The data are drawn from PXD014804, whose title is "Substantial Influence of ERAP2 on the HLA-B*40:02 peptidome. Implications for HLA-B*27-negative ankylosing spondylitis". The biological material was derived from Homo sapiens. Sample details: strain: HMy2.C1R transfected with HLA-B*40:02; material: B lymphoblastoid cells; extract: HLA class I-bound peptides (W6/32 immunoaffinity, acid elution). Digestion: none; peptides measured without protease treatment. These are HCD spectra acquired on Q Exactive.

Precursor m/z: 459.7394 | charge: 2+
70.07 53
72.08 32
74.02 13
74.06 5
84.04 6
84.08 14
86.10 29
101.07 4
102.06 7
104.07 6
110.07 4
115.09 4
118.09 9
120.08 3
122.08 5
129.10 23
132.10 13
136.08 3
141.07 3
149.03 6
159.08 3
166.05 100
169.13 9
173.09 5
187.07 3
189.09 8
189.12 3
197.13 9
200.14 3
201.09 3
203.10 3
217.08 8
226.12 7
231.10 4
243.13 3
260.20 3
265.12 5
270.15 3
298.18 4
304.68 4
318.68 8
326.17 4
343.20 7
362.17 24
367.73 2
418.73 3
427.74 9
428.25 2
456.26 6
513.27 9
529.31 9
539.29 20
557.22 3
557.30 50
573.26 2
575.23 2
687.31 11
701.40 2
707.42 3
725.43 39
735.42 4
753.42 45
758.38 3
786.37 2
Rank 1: RDLATPVM(+15.99)
Chance of being right: 60%
Other possibilities: RALDTPVM(+15.99) (35%)
Observed mass: 917.464 Da
Peak annotations under the best match:
  70.07 Imm-P
  72.08 Imm-V
  74.06 Imm-T
  86.10 Imm-L/I
  102.06 y1-CH4SO
  166.05 y1
  169.13 PV-CO internal
  173.09 AT internal
  197.13 PV internal
  265.12 y2
  270.15 b5-H2O++
  298.18 y3-CH4SO
  318.68 b6-H2O++
  362.17 y3
  427.74 p-CH4SO++
  456.26 b4
  529.31 a5
  539.29 b5-H2O
  557.30 b5
  725.43 a7
  735.42 b7-H2O
  753.42 b7